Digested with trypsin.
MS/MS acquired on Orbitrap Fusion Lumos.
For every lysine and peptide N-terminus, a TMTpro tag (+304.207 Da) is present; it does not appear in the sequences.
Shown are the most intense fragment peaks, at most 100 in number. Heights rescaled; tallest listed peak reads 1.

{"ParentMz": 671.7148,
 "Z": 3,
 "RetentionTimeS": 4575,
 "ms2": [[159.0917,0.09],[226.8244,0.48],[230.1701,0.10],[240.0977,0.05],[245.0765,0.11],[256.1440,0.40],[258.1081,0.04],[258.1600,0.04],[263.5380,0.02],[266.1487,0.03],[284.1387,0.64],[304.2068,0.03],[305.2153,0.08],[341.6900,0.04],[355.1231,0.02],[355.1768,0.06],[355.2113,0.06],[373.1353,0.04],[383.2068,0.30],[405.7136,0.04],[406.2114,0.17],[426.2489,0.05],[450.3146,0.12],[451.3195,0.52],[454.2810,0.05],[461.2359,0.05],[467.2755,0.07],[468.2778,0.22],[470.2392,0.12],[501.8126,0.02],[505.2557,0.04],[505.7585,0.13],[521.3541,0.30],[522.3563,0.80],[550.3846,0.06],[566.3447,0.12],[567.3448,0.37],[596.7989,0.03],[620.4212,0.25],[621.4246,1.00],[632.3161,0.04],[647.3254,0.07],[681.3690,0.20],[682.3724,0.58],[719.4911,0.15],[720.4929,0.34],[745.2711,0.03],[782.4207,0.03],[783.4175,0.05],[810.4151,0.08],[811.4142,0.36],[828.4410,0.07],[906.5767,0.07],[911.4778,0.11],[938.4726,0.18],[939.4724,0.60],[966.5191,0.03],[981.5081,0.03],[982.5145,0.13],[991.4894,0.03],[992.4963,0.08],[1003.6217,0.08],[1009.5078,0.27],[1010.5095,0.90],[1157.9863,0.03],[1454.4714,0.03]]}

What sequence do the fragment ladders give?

Precursor m/z 671.7148 at 3+ works out to 2012.123 Da neutral mass.

y ladder, read from the C-terminal end, beginning with water plus a proton (19.018):
y1 451.3195: +432.3017 = K(+304.21)
y2 522.3563: +71.0368 = A
y3 621.4246: +99.0683 = V
y4 720.4929: +99.0683 = V
y5 906.5767: +186.0838 = W
y6 1003.6217: +97.0450 = P
Last y ion to MH+: 1009.51 = unidentified residues

b ions in order from the N-terminus, measured from a proton (1.007):
b1 468.2778: +467.2705 = Y with the terminal +304.21
b2 567.3448: +99.0670 = V
b3 682.3724: +115.0276 = D
b4 811.4142: +129.0418 = E
b5 939.4724: +128.0582 = Q
b6 1010.5095: +71.0371 = A

The match is the peptide YVDEQAPWVVAK. Its calculated mass is 2012.123 Da.

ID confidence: 99%
Matched peaks:
451.3195 → y1 +K
522.3563 → y2 +A
621.4246 → y3 +V
720.4929 → y4 +V
906.5767 → y5 +W
1003.6217 → y6 +P
468.2778 → b1 +Y
567.3448 → b2 +V
682.3724 → b3 +D
811.4142 → b4 +E
939.4724 → b5 +Q
1010.5095 → b6 +A
992.4963 → b6-H2O
783.4175 → a4
911.4778 → a5
982.5145 → a6
240.0977 → int. EQ-H2O
245.0765 → int. DE
256.1440 → int. PW-CO
258.1081 → int. EQ
284.1387 → int. PW
355.1231 → int. DEQ-H2O
355.1768 → int. APW
373.1353 → int. DEQ
383.2068 → int. PWV
159.0917 → immonium W
305.2153 → intact tag